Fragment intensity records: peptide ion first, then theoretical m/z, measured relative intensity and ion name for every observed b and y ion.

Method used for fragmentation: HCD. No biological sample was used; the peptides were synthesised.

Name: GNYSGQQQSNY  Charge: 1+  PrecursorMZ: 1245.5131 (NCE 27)
mz[296.124] = 3 <y2>
mz[335.135] = 7 <b3>
mz[383.156] = 5 <y3>
mz[422.167] = 10 <b4>
mz[479.188] = 3 <b5>
mz[511.215] = 30 <y4>
mz[607.247] = 33 <b6>
mz[639.273] = 71 <y5>
mz[735.306] = 89 <b7>
mz[767.332] = 15 <y6>
mz[824.353] = 36 <y7>
mz[863.364] = 100 <b8>
mz[911.385] = 48 <y8>
mz[950.396] = 56 <b9>
mz[1064.439] = 47 <b10>
mz[1074.449] = 48 <y9>
mz[1188.492] = 4 <y10>

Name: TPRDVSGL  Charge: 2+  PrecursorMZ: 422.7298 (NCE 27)
mz[132.102] = 48 <y1>
mz[189.123] = 61 <y2>
mz[199.108] = 1 <b2>
mz[235.622] = 2 <b4(2+)>
mz[276.155] = 14 <y3>
mz[285.156] = 2 <b5(2+)>
mz[328.672] = 5 <b6(2+)>
mz[355.209] = 2 <b3>
mz[357.182] = 6 <b7(2+)>
mz[372.206] = 14 <y7(2+)>
mz[470.236] = 11 <b4>
mz[569.304] = 35 <b5>
mz[646.352] = 8 <y6>
mz[656.336] = 75 <b6>
mz[713.358] = 100 <b7>
mz[743.405] = 12 <y7>

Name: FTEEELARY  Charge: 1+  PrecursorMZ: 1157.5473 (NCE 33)
mz[249.123] = 17 <b2>
mz[338.182] = 24 <y2>
mz[378.166] = 20 <b3>
mz[409.219] = 20 <y3>
mz[507.209] = 42 <b4>
mz[522.303] = 88 <y4>
mz[636.251] = 65 <b5>
mz[651.346] = 90 <y5>
mz[749.335] = 33 <b6>
mz[780.389] = 100 <y6>
mz[820.372] = 19 <b7>
mz[909.431] = 10 <y7>
mz[976.473] = 82 <b8>
mz[1010.479] = 8 <y8>

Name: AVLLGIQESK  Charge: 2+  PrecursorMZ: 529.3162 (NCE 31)
mz[147.113] = 10 <y1>
mz[171.113] = 57 <b2>
mz[234.145] = 7 <y2>
mz[284.197] = 49 <b3>
mz[363.187] = 6 <y3>
mz[387.721] = 4 <y7(2+)>
mz[397.281] = 4 <b4>
mz[444.263] = 7 <y8(2+)>
mz[454.302] = 3 <b5>
mz[491.246] = 11 <y4>
mz[604.330] = 9 <y5>
mz[661.352] = 100 <y6>
mz[774.436] = 55 <y7>
mz[887.520] = 48 <y8>

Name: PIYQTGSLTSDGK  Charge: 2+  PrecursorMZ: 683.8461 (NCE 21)
mz[147.113] = 10 <y1>
mz[204.134] = 23 <y2>
mz[211.144] = 74 <b2>
mz[374.207] = 34 <b3>
mz[406.193] = 9 <y4>
mz[502.266] = 29 <b4>
mz[507.241] = 11 <y5>
mz[578.778] = 13 <y11(2+)>
mz[603.314] = 19 <b5>
mz[620.325] = 6 <y6>
mz[707.357] = 7 <y7>
mz[747.367] = 6 <b7>
mz[764.378] = 38 <y8>
mz[865.426] = 42 <y9>
mz[993.485] = 31 <y10>
mz[1156.548] = 100 <y11>
mz[1163.558] = 13 <b11>

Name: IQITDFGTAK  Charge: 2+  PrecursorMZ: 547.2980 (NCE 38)
mz[147.113] = 37 <y1>
mz[218.150] = 24 <y2>
mz[242.150] = 100 <b2>
mz[262.147] = 4 <y5(2+)>
mz[319.198] = 21 <y3>
mz[355.234] = 5 <b3>
mz[376.219] = 44 <y4>
mz[523.287] = 76 <y5>
mz[638.314] = 24 <y6>
mz[739.362] = 62 <y7>
mz[852.446] = 70 <y8>
mz[980.505] = 6 <y9>

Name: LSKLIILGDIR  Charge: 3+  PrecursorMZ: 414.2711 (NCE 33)
mz[175.119] = 10 <y1>
mz[201.123] = 3 <b2>
mz[278.197] = 1 <b5(2+)>
mz[287.171] = 2 <y5(2+)>
mz[288.203] = 100 <y2>
mz[329.218] = 8 <b3>
mz[334.739] = 1 <b6(2+)>
mz[403.230] = 5 <y3>
mz[442.302] = 19 <b4>
mz[460.251] = 38 <y4>
mz[555.386] = 23 <b5>
mz[573.336] = 34 <y5>
mz[668.471] = 8 <b6>
mz[686.420] = 6 <y6>
mz[799.504] = 3 <y7>
mz[912.588] = 3 <y8>

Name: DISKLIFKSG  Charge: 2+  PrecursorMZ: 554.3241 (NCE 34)
mz[163.071] = 97 <y2>
mz[229.118] = 100 <b2>
mz[291.166] = 87 <y3>
mz[316.150] = 17 <b3>
mz[396.753] = 20 <y7(2+)>
mz[438.235] = 74 <y4>
mz[440.269] = 80 <y8(2+)>
mz[444.245] = 35 <b4>
mz[496.811] = 24 <y9(2+)>
mz[516.808] = 35 <b9(2+)>
mz[551.319] = 51 <y5>
mz[557.329] = 87 <b5>
mz[664.403] = 70 <y6>
mz[670.413] = 71 <b6>
mz[792.498] = 27 <y7>
mz[817.482] = 47 <b7>
mz[879.530] = 97 <y8>
mz[945.577] = 11 <b8>

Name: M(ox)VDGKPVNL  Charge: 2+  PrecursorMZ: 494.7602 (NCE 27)
mz[132.102] = 10 <y1>
mz[246.145] = 20 <y2>
mz[247.111] = 33 <b2>
mz[322.657] = 1 <b6(2+)>
mz[345.213] = 1 <y3>
mz[362.138] = 12 <b3>
mz[372.191] = 2 <b7(2+)>
mz[419.159] = 2 <b4>
mz[429.213] = 11 <b8(2+)>
mz[442.266] = 29 <y4>
mz[547.254] = 4 <b5>
mz[570.361] = 3 <y5>
mz[627.382] = 23 <y6>
mz[742.409] = 100 <y7>
mz[841.478] = 12 <y8>
mz[857.419] = 8 <b8>

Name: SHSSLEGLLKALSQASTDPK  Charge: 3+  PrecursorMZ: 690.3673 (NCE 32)
mz[147.113] = 13 <y1>
mz[225.098] = 47 <b2>
mz[244.166] = 100 <y2>
mz[312.130] = 9 <b3>
mz[512.246] = 5 <b5>
mz[547.272] = 3 <y5>
mz[562.309] = 9 <b11(2+)>
mz[618.309] = 5 <y6>
mz[629.854] = 3 <y12(2+)>
mz[641.289] = 9 <b6>
mz[662.367] = 4 <b13(2+)>
mz[698.310] = 6 <b7>
mz[726.396] = 5 <b14(2+)>
mz[746.368] = 4 <y7>
mz[761.915] = 3 <b15(2+)>
mz[811.394] = 17 <b8>
mz[833.400] = 18 <y8>
mz[879.486] = 10 <y17(2+)>
mz[913.468] = 11 <b18(2+)>
mz[923.002] = 23 <y18(2+)>
mz[924.479] = 19 <b9>
mz[946.484] = 12 <y9>
mz[1017.521] = 14 <y10>
mz[1145.616] = 10 <y11>

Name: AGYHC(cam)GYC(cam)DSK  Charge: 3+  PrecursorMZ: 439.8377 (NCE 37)
mz[129.066] = 15 <b2>
mz[147.113] = 32 <y1>
mz[234.145] = 100 <y2>
mz[255.105] = 1 <y4(2+)>
mz[295.113] = 3 <b5(2+)>
mz[349.172] = 22 <y3>
mz[429.188] = 3 <b4>
mz[509.202] = 37 <y4>
mz[513.692] = 21 <y8(2+)>
mz[589.219] = 2 <b5>
mz[623.734] = 2 <y10(2+)>
mz[646.240] = 7 <b6>
mz[672.266] = 10 <y5>
mz[729.287] = 28 <y6>
mz[889.318] = 38 <y7>
mz[1026.377] = 7 <y8>